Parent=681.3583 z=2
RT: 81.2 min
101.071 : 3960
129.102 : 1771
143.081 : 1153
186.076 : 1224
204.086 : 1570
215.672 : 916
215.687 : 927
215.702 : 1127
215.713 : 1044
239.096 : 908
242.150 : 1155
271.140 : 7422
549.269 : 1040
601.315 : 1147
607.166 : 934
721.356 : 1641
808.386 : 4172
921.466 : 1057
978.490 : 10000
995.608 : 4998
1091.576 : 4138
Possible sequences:
* AAQLGLSTAC[+57.0215]IEK (0.99)
Calculated mass: 1360.7021 Da | Error: -0.0 ppm | Bonds covered: 7 of 12 | Precursor neutral mass: 1360.702 Da | Order not fixed by the main ion series: T8-A9, C10-K13
Annotated peaks: 978.490 [y(9)] | 271.140 [b(3)] | 808.386 [y(7)] | 1091.576 [y(10)] | 101.071 [Imm-Q] | 129.102 [y(1)-H2O] | 721.356 [y(6)] | 242.150 [internal QL] | 143.081 [b(2)] | 601.315 [y(11)-H2O 2+] | 921.466 [y(8)] | 549.269 [y(4)]

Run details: The proteins underwent trypsin digestion. Tandem mass spectra were obtained on Q Exactive HF.